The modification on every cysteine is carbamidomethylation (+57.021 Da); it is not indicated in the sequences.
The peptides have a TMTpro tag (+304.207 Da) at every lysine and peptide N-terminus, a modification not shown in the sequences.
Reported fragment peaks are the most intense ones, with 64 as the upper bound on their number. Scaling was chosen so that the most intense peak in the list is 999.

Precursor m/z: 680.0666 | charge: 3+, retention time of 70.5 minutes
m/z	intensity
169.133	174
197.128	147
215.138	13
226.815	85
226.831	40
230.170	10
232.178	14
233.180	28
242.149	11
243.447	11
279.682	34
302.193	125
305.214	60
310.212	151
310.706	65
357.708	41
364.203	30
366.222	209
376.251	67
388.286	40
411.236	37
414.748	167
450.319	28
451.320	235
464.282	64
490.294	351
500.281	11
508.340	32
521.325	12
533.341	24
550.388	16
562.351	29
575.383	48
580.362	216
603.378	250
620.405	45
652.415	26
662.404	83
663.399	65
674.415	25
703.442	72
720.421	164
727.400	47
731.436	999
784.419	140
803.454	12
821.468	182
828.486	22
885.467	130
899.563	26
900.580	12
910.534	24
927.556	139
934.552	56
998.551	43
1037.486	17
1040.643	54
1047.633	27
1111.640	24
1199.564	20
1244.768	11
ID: ANLQPVLITGM[Oxidation]EK
Assignment confidence: confident, 99%
Runners-up: none
Elemental formula: C78[13C]14H158N18[15N]4O26S
Calculated mass: 2037.1789 Da
Share of listed intensity explained: 75%
Backbone bonds with an ion: 12 of 12
Neutral mass: 2037.178 Da
Stretches of unproven order: none
Assignments: {"169.133": "internal PV-CO", "197.128": "internal PV", "215.138": "internal IT", "242.149": "internal LQ", "305.214": "tag ion", "310.212": "internal PVL", "364.203": "y3++", "376.251": "b1", "451.320": "y1", "490.294": "b2", "562.351": "y2-H2O", "575.383": "a3", "580.362": "y2", "603.378": "b3", "663.399": "y3-CH4SO", "703.442": "a4", "720.421": "y4-CH4SO", "727.400": "y3", "731.436": "b4", "784.419": "y4", "821.468": "y5-CH4SO", "828.486": "b5", "885.467": "y5", "899.563": "a6", "910.534": "b6-NH3", "927.556": "b6", "934.552": "y6-CH4SO", "998.551": "y6", "1040.643": "b7", "1047.633": "y7-CH4SO", "1111.640": "y7"}

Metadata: The proteins underwent trypsin digestion. What were the spectra measured on? Orbitrap Fusion Lumos.